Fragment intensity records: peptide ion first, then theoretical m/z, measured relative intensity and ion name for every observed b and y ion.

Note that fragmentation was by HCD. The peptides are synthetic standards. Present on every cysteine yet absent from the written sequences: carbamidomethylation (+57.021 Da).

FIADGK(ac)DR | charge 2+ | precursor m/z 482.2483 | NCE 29
175.119 (4) y1
261.160 (17) b2
290.146 (1) y2
332.197 (1) b3
517.273 (19) y4
632.300 (19) y5
703.337 (100) y6
816.421 (6) y7

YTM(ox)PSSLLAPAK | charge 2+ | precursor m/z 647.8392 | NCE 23
147.113 (2) y1
265.118 (13) b2
315.203 (26) y3
386.240 (11) y4
412.154 (29) b3
442.266 (2) y9 2+
499.324 (4) y5
515.784 (67) y10 2+
566.308 (14) y11 2+
612.408 (2) y6
699.440 (4) y7
786.472 (3) y8
796.355 (1) b7
883.525 (100) y9
909.439 (2) b8
980.476 (5) b9
1030.560 (13) y10

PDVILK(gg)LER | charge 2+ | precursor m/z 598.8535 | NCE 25
175.119 (19) y1
213.087 (59) b2
304.162 (18) y2
312.155 (83) b3
386.737 (2) y5 2+
417.246 (28) y3
425.239 (41) b4
443.279 (3) y6 2+
492.814 (7) y7 2+
538.324 (25) b5
550.327 (6) y8 2+
659.383 (69) y4
772.468 (100) y5
780.461 (18) b6
885.552 (79) y6
893.545 (14) b7
984.620 (49) y7
1022.588 (13) b8
1099.647 (32) y8

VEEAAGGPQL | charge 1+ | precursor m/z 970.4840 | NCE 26
229.118 (1) b2
260.160 (3) y2
357.213 (100) y3
358.161 (3) b3
414.235 (36) y4
429.198 (6) b4
471.256 (46) y5
500.235 (7) b5
542.293 (33) y6
557.257 (8) b6
613.330 (13) y7
614.278 (25) b7
711.331 (3) b8
742.373 (9) y8
839.389 (20) b9
871.416 (1) y9

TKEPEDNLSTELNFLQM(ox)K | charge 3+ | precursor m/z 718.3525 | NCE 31
147.113 (21) y1
230.150 (65) b2
294.148 (60) y2
359.193 (56) b3
407.682 (6) b7 2+
422.207 (45) y3
456.245 (3) b4
464.225 (19) b8 2+
535.291 (72) y4
585.288 (5) b5
682.359 (68) y5
700.315 (15) b6
736.349 (4) b13 2+
796.402 (100) y6
814.358 (60) b7
909.486 (62) y7
927.442 (29) b8
1014.474 (17) b9
1038.529 (25) y8
1115.521 (5) b10
1139.577 (28) y9
1226.609 (26) y10
1244.564 (30) b11

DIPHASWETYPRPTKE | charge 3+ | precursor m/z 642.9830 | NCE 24
148.060 (38) y1
229.118 (21) b2
276.155 (8) y2
364.208 (4) y6 2+
496.264 (12) y8 2+
519.238 (4) b9 2+
534.267 (4) b5
621.299 (4) b6
653.825 (8) y10 2+
697.341 (17) y11 2+
727.410 (29) y6
732.859 (29) y12 2+
801.389 (25) y13 2+
807.378 (4) b7
849.915 (100) y14 2+
890.473 (38) y7
936.421 (8) b8
991.521 (8) y8
1037.469 (4) b9

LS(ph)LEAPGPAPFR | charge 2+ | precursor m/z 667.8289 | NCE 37
175.119 (4) y1
281.090 (3) b2
371.206 (8) y7 2+
419.240 (8) y3
490.277 (1) y4
587.330 (8) y5
644.352 (12) y6
741.404 (100) y7
812.441 (29) y8
941.484 (13) y9
1054.568 (3) y10

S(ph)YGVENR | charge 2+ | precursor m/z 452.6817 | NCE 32
175.119 (8) y1
289.162 (26) y2
331.069 (3) b2
388.090 (3) b3
418.204 (33) y3
517.273 (84) y4
574.294 (100) y5
737.358 (20) y6

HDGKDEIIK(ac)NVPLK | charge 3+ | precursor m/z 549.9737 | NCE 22
147.113 (33) y1
253.093 (20) b2
260.197 (9) y2
341.643 (15) b6 2+
357.250 (73) y3
370.737 (12) y6 2+
398.185 (99) b7 2+
427.279 (53) y7 2+
454.727 (67) b8 2+
456.318 (15) y4
483.821 (12) y8 2+
539.780 (53) b9 2+
553.237 (5) b5
570.361 (53) y5
596.801 (23) b10 2+
646.336 (92) b11 2+
682.279 (13) b6
694.862 (15) b12 2+
698.414 (49) y12 2+
740.466 (80) y6
751.404 (56) b13 2+
755.927 (100) y13 2+
795.363 (25) b7
853.551 (78) y7
908.447 (9) b8
966.635 (9) y8

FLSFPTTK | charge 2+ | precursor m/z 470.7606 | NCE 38
147.113 (27) y1
248.160 (38) y2
261.160 (13) b2
348.192 (3) b3
349.208 (14) y3
446.261 (100) y4
593.329 (11) y5
680.361 (25) y6
793.445 (6) y7